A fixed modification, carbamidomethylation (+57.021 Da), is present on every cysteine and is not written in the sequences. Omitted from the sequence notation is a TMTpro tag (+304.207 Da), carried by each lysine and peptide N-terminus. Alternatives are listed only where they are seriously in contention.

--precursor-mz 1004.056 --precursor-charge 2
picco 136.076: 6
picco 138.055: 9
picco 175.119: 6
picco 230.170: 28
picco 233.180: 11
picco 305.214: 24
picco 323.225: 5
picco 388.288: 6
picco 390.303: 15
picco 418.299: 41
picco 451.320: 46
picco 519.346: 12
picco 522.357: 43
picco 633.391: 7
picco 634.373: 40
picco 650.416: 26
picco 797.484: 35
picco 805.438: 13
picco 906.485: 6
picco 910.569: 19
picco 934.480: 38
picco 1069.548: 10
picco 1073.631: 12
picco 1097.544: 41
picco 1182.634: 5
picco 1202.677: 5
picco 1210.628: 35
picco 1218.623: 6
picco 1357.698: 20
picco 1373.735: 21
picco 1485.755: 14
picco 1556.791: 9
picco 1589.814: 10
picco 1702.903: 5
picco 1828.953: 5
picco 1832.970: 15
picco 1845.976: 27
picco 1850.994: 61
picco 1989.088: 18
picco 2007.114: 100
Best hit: LTDGNEYLFQAK
Confidence: 99%
Theoretical neutral mass: 2006.0970 Da
Explained intensity: 76%
Cleavages seen: 10 of 11
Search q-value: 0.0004
Taxon: Python bivittatus
Observed mass: 2006.097 Da
Marked peaks: 136.08 imm. Y | 305.21 intact tag | 390.30 a1 | 418.30 b1 | 451.32 y1 | 519.35 b2 | 522.36 y2 | 633.39 y3-NH3 | 634.37 b3 | 650.42 y3 | 797.48 y4 | 805.44 b5 | 906.49 a6 | 910.57 y5 | 934.48 b6 | 1069.55 a7 | 1073.63 y6 | 1097.54 b7 | 1182.63 a8 | 1202.68 y7 | 1210.63 b8 | 1357.70 b9 | 1373.74 y9 | 1485.76 b10 | 1556.79 b11 | 1589.81 y11 | 2007.11 prec

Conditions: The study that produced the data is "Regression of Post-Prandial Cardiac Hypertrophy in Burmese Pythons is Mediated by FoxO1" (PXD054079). This sample is of Python bivittatus origin. Conditions of this sample: material: heart ventricle tissue; mixed: pooled feeding timepoints (TMT multiplex). The enzyme used for digestion was trypsin. Instrument for these spectra: Q Exactive HF-X. Multiply charged fragments may be listed at their singly charged m/z, since the data were charge-deconvoluted.